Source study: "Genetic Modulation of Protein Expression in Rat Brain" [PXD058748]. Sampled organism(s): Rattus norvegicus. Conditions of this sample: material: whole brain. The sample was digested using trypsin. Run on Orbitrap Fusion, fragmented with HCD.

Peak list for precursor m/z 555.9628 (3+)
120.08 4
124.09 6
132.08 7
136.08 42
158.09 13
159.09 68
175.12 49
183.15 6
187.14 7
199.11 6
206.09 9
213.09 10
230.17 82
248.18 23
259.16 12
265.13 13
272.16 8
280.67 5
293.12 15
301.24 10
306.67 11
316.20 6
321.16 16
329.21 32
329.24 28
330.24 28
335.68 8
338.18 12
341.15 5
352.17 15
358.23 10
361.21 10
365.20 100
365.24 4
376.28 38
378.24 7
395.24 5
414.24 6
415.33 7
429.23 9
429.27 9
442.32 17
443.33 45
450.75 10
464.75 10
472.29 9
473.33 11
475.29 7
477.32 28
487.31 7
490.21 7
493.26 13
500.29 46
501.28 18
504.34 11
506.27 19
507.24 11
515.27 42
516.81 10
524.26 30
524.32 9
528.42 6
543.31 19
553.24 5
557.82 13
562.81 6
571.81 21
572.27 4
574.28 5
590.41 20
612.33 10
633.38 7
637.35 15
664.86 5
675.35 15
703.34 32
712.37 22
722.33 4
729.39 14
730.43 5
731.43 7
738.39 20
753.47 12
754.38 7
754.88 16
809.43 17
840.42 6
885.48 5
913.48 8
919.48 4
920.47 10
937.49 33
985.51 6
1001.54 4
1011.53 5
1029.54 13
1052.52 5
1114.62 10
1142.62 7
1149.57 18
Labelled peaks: immonium Y = 136.08, y1-NH3 = 158.09, immonium W = 159.09, y1 = 175.12, int PD = 213.09, cleaved tag = 230.17, b2++ = 259.16, y2-NH3 = 321.16, y2 = 338.18, int PDQ = 341.15, b1 = 361.21, b4++ = 365.20, b5++ = 429.23, b6++ = 464.75, b2-NH3 = 500.29, b7-H2O++ = 506.27, y3-NH3 = 507.24, b7++ = 515.27, y3 = 524.26, b8-H2O++ = 562.81, b8++ = 571.81, y4 = 637.35, b9++ = 664.86, b4-NH3 = 712.37, b4 = 729.39, y5 = 738.39, y6 = 809.43, b5-NH3 = 840.42, y7-H2O = 919.48, y7-NH3 = 920.47, y7 = 937.49, a7 = 1001.54, b7-H2O = 1011.53, b7 = 1029.54, y8 = 1052.52, a8 = 1114.62, b8 = 1142.62, y9 = 1149.57
Putative peptide: [TMT6plex]-MRPDQATIWYR
Chance of being right: 0.99
Mods: a TMT 6/10/11-plex tag on the N-terminus
Chemical formula: C72[13C]4H117N20[15N]O19S
Calculated monoisotopic mass: 1664.8660 Da
Error: +0.4 ppm
Backbone bonds with an ion: 10 of 10